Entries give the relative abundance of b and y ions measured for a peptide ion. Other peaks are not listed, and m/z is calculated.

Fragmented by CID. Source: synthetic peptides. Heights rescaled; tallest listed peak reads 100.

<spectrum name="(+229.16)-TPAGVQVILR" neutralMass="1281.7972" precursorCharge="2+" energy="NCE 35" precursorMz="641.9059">
<mz>288.203 314.711 331.218 401.287 476.801 499.308 500.355 556.329 628.414 655.398 727.482 783.456 784.504 855.541 882.525 952.594 995.609 1108.693</mz>
<int>2 1 28 1 2 3 2 7 3 4 1 10 8 4 11 100 9 9</int>
<assignment>"y2" "y5++" "b1" "y3" "y9++" "b3" "y4" "b4" "y5" "b5" "y6" "b6" "y7" "y8" "b7" "y9" "b8" "b9"</assignment>
</spectrum>

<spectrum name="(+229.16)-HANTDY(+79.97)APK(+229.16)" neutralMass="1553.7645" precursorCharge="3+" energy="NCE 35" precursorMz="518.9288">
<mz>237.168 272.686 276.658 327.182 367.229 376.276 384.696 394.201 438.266 451.715 473.328 502.239 506.210 541.729 544.366 552.309 559.260 590.255 653.357 768.384 787.395 902.422 1011.413 1082.451</mz>
<int>16 4 2 1 2 19 18 1 5 4 100 14 84 66 11 4 1 2 4 2 6 1 1 5</int>
<assignment>"y2++" "y3++" "b3++" "b4++" "b1" "y1" "b5++" "y4++" "b2" "y5++" "y2" "y6++" "b6++" "b7++" "y3" "b3" "y7++" "b8++" "b4" "b5" "y4" "y5" "b6" "b7"</assignment>
</spectrum>

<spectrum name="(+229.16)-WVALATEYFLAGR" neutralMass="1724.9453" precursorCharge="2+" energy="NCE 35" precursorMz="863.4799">
<mz>303.178 416.250 514.264 515.318 563.330 570.806 586.355 606.325 655.859 699.439 726.393 770.476 855.436 871.524 956.484 1000.567 1027.521 1140.605 1163.630 1211.642 1310.698 1423.782 1494.819 1551.841</mz>
<int>3 82 6 69 8 6 89 1 3 70 55 53 4 12 48 45 80 56 22 100 93 7 3 6</int>
<assignment>"y3" "b1" "y9++" "b2" "y5" "y10++" "b3" "y11++" "y12++" "b4" "y6" "b5" "y7" "b6" "y8" "b7" "y9" "y10" "b8" "y11" "b9" "b10" "b11" "b12"</assignment>
</spectrum>

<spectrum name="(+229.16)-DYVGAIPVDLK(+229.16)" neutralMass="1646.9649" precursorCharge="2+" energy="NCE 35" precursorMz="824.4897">
<mz>345.197 376.276 489.360 508.260 604.387 607.329 664.350 703.455 735.387 800.508 848.472 913.592 945.524 984.629 1041.651 1044.593 1140.719 1159.620 1272.704 1303.782</mz>
<int>13 10 43 16 8 20 14 2 58 100 64 12 1 5 25 4 9 26 5 9</int>
<assignment>"b1" "y1" "y2" "b2" "y3" "b3" "b4" "y4" "b5" "y5" "b6" "y6" "b7" "y7" "y8" "b8" "y9" "b9" "b10" "y10"</assignment>
</spectrum>

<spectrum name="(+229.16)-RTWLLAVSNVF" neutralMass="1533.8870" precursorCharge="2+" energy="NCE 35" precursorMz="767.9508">
<mz>265.155 386.271 450.287 485.805 535.340 565.298 578.856 636.335 673.398 685.411 749.419 786.482 899.566 970.604 1069.672 1156.704 1270.747</mz>
<int>1 1 6 17 23 3 20 100 3 63 2 6 13 14 19 6 9</int>
<assignment>"y2" "b1" "b5++" "b6++" "b7++" "y5" "b8++" "y6" "b3" "b10++" "y7" "b4" "b5" "b6" "b7" "b8" "b9"</assignment>
</spectrum>

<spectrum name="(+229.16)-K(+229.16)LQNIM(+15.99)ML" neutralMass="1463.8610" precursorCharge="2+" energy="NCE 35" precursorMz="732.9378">
<mz>471.810 528.352 587.428 601.870 667.390 828.571 942.614 1055.698</mz>
<int>22 28 11 100 67 6 6 11</int>
<assignment>"b4++" "b5++" "b1" "b6++" "b7++" "b3" "b4" "b5"</assignment>
</spectrum>